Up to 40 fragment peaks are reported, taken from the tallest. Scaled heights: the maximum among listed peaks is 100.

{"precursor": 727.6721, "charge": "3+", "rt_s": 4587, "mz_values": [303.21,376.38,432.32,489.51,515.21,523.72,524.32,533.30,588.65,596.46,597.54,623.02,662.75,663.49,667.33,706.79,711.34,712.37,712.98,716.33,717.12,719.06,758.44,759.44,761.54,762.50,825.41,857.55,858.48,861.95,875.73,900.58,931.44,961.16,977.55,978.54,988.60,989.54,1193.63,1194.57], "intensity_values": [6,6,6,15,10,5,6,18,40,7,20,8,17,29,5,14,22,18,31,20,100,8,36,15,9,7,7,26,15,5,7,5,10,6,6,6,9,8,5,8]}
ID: (tmt)-MAETVDTSEMVN(-nh3)GATEQR
Estimated probability: 0.70
Close rivals: -
Measured neutral mass: 2179.994 Da
What each peak is: b9-H2O++ at 588.65, y7 at 758.44, y8 at 857.55, b9++ at 597.54, y4 at 533.30, b10++ at 662.75, y8 isotope at 858.48, y7 isotope at 759.44, b7++ at 489.51, y9 at 988.60, b5 at 761.54, y2 at 303.21, b7 at 977.55, b9 at 1193.63

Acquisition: The sample is from Homo sapiens. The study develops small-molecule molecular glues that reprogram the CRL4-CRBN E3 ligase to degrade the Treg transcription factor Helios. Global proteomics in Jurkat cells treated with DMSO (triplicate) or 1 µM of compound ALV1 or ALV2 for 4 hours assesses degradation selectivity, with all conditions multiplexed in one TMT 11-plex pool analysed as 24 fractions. Sample details: run type: fraction series; strain: Jurkat; material: cells; health: T-cell acute lymphoblastic leukemia cell line; time: 4 hours; tmt channels: vehicle (DMSO) x3, ALV1 1 µM, ALV2 1 µM; fraction: 18. The digesting enzyme was trypsin. Instrument and fragmentation method: Orbitrap Fusion Lumos, CID. Low-resolution MS/MS; allow 0.5 m/z on fragment masses.